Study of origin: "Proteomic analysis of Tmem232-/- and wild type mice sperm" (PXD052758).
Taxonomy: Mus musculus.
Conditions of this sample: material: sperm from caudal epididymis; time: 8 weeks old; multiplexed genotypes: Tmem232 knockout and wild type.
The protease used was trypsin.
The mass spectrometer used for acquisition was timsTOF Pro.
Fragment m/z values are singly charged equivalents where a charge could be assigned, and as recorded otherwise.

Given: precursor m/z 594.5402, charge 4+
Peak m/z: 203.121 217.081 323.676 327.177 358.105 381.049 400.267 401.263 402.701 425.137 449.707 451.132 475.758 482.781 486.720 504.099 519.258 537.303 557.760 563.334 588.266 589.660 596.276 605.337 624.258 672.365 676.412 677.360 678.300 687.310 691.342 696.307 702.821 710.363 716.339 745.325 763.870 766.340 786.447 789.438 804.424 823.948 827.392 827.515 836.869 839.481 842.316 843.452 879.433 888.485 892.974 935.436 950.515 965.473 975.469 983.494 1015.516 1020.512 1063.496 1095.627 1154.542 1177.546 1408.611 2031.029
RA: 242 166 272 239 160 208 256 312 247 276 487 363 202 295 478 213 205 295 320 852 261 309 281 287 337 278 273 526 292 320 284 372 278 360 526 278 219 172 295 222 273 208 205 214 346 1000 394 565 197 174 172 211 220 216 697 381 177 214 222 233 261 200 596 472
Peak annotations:
b2	217.081
y3	400.267
y7-NH3²⁺	475.758
y4	563.334
y5	676.412
y16³⁺	677.360
b12-NH3²⁺	696.307
y6	839.481
y7-NH3	950.515
y16²⁺	1015.516
b12	1408.611
Interpretation: DTEDMVTHHTLQQYLYKPR
Chance of being right: 90%
Modifications: none
Error: -2.5 ppm
Share of listed intensity explained: 23%
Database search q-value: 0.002
Source protein: Sodium/hydrogen exchanger 3 (Slc9a3, G3X939)
Residues: 606-624
Neutral mass: 2374.132 Da